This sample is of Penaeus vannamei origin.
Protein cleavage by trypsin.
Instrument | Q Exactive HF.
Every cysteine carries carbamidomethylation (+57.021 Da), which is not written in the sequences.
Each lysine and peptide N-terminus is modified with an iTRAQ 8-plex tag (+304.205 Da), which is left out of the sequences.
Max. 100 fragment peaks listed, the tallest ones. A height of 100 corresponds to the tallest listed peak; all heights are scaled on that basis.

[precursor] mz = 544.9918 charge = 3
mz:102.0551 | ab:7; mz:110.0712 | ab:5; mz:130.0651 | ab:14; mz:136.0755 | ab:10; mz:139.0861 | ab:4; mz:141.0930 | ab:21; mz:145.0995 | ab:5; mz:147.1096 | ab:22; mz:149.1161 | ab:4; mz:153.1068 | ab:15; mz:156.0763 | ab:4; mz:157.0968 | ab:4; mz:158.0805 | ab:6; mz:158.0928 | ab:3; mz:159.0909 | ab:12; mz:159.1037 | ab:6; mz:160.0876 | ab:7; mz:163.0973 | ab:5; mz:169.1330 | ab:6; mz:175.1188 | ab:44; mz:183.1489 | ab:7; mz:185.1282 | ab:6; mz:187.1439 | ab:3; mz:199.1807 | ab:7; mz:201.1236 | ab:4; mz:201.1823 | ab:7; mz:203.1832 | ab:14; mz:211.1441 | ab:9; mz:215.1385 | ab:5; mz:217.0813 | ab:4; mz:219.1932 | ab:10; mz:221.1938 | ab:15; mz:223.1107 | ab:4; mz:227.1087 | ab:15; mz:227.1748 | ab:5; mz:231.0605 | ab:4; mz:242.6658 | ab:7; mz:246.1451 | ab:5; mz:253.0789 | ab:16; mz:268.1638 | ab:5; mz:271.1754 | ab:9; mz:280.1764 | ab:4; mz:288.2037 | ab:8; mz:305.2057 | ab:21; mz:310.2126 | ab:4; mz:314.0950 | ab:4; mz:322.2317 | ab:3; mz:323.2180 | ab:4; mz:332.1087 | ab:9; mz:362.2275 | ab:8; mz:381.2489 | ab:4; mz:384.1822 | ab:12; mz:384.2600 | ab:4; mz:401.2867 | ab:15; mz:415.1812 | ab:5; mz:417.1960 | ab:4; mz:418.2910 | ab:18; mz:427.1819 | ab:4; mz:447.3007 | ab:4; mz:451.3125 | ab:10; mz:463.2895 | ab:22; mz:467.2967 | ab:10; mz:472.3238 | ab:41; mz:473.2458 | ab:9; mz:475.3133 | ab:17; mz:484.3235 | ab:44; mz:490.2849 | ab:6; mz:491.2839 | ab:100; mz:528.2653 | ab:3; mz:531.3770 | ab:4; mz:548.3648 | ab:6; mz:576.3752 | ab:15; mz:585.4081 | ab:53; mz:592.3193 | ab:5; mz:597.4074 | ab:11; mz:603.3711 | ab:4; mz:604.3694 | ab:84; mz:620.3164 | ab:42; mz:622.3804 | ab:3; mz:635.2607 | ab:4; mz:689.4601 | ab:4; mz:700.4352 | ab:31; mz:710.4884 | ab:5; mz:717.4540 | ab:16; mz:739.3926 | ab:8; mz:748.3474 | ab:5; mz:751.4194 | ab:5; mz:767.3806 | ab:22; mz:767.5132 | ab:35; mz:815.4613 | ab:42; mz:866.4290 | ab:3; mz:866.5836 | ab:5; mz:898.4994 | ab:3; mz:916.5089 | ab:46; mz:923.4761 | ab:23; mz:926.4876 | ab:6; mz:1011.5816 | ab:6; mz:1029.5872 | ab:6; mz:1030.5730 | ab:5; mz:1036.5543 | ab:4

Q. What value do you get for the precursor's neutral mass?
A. It is 1631.954 Da, since (m/z − 1.00728) × 3 gives that value.

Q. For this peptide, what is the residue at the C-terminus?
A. Arginine, R.

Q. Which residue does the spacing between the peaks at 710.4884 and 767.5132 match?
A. The spacing comes out at 57.0248. That corresponds to glycine (G), residue mass 57.0215.

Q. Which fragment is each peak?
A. 102.0551 = E immonium | 158.0928 = y1-NH3 | 175.1188 = y1 | 242.6658 = y4++ | 310.2126 = internal PLV | 362.2275 = b1 | 381.2489 = internal GLIP | 384.2600 = y7++ | 467.2967 = y4-NH3 | 484.3235 = y4 | 491.2839 = b2 | 592.3193 = a3 | 597.4074 = y5 | 620.3164 = b3 | 710.4884 = y6 | 739.3926 = a4 | 767.3806 = b4 | 767.5132 = y7 | 866.5836 = y8 | 923.4761 = b6 | 1036.5543 = b7

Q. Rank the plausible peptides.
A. GEEFVGLIPLVR
Certainty: 0.95

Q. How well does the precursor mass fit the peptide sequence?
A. Calculated m/z: 544.9924; error: -1.1 ppm.

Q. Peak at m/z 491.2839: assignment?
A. The peak at m/z 491.2839 belongs to b2, i.e. the first 2 residues (GE), charge 1+.

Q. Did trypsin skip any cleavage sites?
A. Missed cleavages: none.

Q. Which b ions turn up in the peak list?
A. b1, b2, b3, b4, b6 and b7.